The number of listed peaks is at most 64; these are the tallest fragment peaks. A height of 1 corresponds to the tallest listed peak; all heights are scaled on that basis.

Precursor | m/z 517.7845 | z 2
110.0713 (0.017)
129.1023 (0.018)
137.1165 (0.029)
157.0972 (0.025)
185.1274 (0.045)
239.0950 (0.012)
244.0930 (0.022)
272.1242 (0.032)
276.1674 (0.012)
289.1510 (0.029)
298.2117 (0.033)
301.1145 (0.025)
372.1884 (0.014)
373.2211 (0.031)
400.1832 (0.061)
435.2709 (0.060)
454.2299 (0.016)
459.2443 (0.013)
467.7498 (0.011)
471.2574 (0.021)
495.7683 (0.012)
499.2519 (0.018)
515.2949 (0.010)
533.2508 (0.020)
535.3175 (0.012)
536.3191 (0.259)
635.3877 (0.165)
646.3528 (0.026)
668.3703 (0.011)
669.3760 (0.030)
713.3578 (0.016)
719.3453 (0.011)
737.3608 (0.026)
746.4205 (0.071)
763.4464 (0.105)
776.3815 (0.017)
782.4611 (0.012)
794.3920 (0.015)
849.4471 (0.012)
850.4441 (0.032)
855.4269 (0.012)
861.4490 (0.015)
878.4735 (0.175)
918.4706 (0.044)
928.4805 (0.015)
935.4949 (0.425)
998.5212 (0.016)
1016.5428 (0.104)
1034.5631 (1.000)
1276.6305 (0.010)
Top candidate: VGDQVTHIR(+10)
Confidence: 99%
Formula: C37[13C]6H73N11[15N]4O14
Monoisotopic mass: 1033.5544 Da
Share of listed intensity explained: 86%
Bonds covered: 8 of 8
Organism: Homo sapiens
Order taken from the database: none
Assignments:
110.0713 (0.017) imm(H)
129.1023 (0.018) a2
137.1165 (0.029) ?
157.0972 (0.025) b2
185.1274 (0.045) y1
239.0950 (0.012) ?
244.0930 (0.022) DQ internal
272.1242 (0.032) b3
276.1674 (0.012) ?
289.1510 (0.029) ?
298.2117 (0.033) y2
301.1145 (0.025) GDQ internal
372.1884 (0.014) a4
373.2211 (0.031) y6-H2O(2+)
400.1832 (0.061) b4
435.2709 (0.060) y3
454.2299 (0.016) ?
459.2443 (0.013) y8-H2O(2+)
467.7498 (0.011) ?
471.2574 (0.021) a5
495.7683 (0.012) ?
499.2519 (0.018) b5
515.2949 (0.010) ?
533.2508 (0.020) ?
535.3175 (0.012) ?
536.3191 (0.259) y4
635.3877 (0.165) y5
646.3528 (0.026) ?
668.3703 (0.011) ?
669.3760 (0.030) ?
713.3578 (0.016) ?
719.3453 (0.011) b7-H2O
737.3608 (0.026) b7
746.4205 (0.071) y6-NH3
763.4464 (0.105) y6
776.3815 (0.017) ?
782.4611 (0.012) ?
794.3920 (0.015) ?
849.4471 (0.012) ?
850.4441 (0.032) b8
855.4269 (0.012) ?
861.4490 (0.015) y7-NH3
878.4735 (0.175) y7
918.4706 (0.044) y8-NH3
928.4805 (0.015) ?
935.4949 (0.425) y8
998.5212 (0.016) ?
1016.5428 (0.104) ?
1034.5631 (1.000) precursor
1276.6305 (0.010) ?

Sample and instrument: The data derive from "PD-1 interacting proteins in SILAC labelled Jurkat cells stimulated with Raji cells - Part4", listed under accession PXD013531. Organism of origin: Homo sapiens. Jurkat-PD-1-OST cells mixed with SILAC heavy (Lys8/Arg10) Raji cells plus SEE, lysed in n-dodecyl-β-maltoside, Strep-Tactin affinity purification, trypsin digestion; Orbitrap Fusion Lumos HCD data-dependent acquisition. Sample details: strain: Jurkat T cells with heavy-labelled Raji B cells; material: PD-1-OST affinity-purified complexes from cell lysate; extract: Strep-Tactin affinity purification. For digestion, trypsin was used. Acquired on Orbitrap Fusion Lumos. Where isotope peaks gave a fragment's charge, it was converted to its singly charged m/z.